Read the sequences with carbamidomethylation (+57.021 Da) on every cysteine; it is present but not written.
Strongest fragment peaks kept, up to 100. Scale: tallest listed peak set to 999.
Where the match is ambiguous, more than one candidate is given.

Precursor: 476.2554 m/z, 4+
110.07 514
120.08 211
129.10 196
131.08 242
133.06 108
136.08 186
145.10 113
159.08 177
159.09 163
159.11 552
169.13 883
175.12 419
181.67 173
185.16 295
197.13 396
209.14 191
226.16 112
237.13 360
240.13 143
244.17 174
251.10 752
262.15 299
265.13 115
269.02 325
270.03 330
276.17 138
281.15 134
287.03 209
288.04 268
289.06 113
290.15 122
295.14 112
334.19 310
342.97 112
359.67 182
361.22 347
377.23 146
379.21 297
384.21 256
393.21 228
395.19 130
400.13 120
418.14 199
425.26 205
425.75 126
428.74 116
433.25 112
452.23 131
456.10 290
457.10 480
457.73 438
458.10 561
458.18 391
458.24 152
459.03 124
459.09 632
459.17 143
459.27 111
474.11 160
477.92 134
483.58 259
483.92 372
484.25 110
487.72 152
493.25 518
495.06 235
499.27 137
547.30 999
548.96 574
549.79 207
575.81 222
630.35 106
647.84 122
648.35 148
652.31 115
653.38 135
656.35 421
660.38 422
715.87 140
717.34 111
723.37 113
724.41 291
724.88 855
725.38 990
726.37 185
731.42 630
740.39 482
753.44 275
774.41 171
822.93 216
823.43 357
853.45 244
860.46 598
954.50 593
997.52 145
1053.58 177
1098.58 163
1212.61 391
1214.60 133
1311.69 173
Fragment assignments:
  547.30 y4+
  725.38 y12++ M+1
  724.88 y12++
  731.42 y6+
  860.46 y7+
  548.96 y14+++
  110.07 H immonium
  660.38 y5+
  656.35 y11++
  175.12 y1+
  1212.61 y10+
  483.92 y12+++ M+1
  823.43 y14++ M+1
  361.22 y3+
  334.19 int(PVH)
  262.15 y2+
  483.58 y12+++
  131.08 a2+
  822.93 y14++
  549.79 y9++
  159.08 b2+
  1311.69 y11+
  774.41 y13++
  1098.58 y9+
  159.09 W immonium
  648.35 int(PVHVNT)
  997.52 y8+
  240.13 b3-H2O+
  715.87 y12-H2O++
  499.27 y8++
  647.84 y11-NH3++
  433.25 int(VPVH)
Proposed sequence: ASVPVHVNTHEALWVSR
Est. probability: 99%
Precursor error: +0.9 ppm; Intensity explained: 40%; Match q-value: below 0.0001; Source protein: Possible glyoxalase II (Hydroxyacylglutathione hydrolase) (GLX II) (Rv0634c, I6Y4A5); Protein's organism: Mycobacterium tuberculosis; Order not shown by the fragments: A1-S2
Likely co-fragmented peptide: DYPVTEADILHR (3+), giving y3+ 425.26, y6+ 724.41, y7+ 853.45, y8+ 954.50, y9+ 1053.58

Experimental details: The sample originates from Mycobacterium tuberculosis H37Rv. Digestion was done with trypsin. Note that the instrument was Orbitrap Eclipse.